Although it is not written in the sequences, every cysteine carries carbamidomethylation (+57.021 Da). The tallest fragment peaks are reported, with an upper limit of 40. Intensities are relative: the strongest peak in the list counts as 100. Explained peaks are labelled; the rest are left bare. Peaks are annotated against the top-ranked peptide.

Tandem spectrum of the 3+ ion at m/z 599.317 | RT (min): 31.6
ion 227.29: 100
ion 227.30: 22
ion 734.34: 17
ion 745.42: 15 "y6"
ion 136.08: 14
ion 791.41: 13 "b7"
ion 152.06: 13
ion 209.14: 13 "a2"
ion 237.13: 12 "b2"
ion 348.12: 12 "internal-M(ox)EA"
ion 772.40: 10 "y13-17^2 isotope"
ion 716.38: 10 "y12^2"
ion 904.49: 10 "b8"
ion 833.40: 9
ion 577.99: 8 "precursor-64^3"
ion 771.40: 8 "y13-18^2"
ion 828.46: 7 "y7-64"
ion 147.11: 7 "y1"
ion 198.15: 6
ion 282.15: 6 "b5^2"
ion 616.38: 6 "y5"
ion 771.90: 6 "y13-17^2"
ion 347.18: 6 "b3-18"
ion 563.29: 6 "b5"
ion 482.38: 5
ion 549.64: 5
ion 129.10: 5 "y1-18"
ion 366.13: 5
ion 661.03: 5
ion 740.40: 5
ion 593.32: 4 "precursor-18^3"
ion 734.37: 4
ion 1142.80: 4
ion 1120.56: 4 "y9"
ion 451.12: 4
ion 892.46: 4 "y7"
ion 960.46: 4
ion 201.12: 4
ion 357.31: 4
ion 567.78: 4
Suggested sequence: HVQPTLDLM(ox)EAELRK
Estimated probability: 99%
PTMs: oxidation on M9
Calculated mass: 1794.9298 Da
Intensity explained: 42%
Cleavages seen: 9 of 14
Source protein: Chondroitin sulfate proteoglycan 4 (CSPG4, Q6UVK1)
Location: 451-465
Residues the ladder does not order: H1-V2, P4-T5, A11-R14

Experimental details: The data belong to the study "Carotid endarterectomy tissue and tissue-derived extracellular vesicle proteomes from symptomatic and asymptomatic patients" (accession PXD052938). The sample comes from Homo sapiens. Digestion protease: trypsin. How were the spectra acquired? On Orbitrap Exploris 480, using HCD.